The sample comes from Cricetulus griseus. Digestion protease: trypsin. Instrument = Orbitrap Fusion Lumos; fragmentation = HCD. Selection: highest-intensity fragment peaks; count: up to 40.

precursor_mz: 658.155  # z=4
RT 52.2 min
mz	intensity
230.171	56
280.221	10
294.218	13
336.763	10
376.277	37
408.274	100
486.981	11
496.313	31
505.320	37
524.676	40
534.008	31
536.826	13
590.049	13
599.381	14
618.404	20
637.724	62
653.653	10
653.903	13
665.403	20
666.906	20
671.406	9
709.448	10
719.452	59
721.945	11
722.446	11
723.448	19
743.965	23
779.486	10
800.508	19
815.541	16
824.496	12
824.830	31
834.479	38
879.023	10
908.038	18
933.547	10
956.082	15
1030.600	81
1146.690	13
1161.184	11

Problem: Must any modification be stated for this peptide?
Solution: Modified: yes (a TMT 6/10/11-plex tag on the N-terminus, a TMT 6/10/11-plex tag on K1, a TMT 6/10/11-plex tag on K7 and a TMT 6/10/11-plex tag on K15).

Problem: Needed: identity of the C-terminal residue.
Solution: That is lysine (K).

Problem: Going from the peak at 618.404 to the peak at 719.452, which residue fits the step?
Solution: The residue matching the gap of 101.048 is threonine (T), residue mass 101.048.

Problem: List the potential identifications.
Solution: [+229.1629]-K[+229.1629]IDQEGK[+229.1629]IPVDTLEK[+229.1629] 99%

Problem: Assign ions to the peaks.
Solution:
230.171  tag ion
294.218  b1²⁺
376.277  y1
408.274  b3²⁺
496.313  b7³⁺
505.320  y2
534.008  b8³⁺
536.826  b5²⁺
599.381  b10³⁺
618.404  y3
637.724  b11³⁺
653.653  p-H2O⁴⁺
653.903  p-NH3⁴⁺
671.406  b12³⁺
719.452  y4
743.965  b7²⁺
779.486  y10²⁺
800.508  b8²⁺
815.541  b3
834.479  y5
908.038  y12²⁺
933.547  y6
956.082  b11²⁺
1030.600  y7

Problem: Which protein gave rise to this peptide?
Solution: Complex I assembly factor ACAD9, mitochondrial (Acad9, A0A061IML4), residues 93 to 107; the same sequence is also encoded elsewhere (other genes: 1).

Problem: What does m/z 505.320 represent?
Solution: m/z 505.320 = y2; the last 2 residues (EK), charge 1+.

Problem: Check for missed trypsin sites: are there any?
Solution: Yes, 2; the enzyme did not cut after K1 and K7.

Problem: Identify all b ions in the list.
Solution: b1, b3, b5, b7, b8, b10, b11 and b12.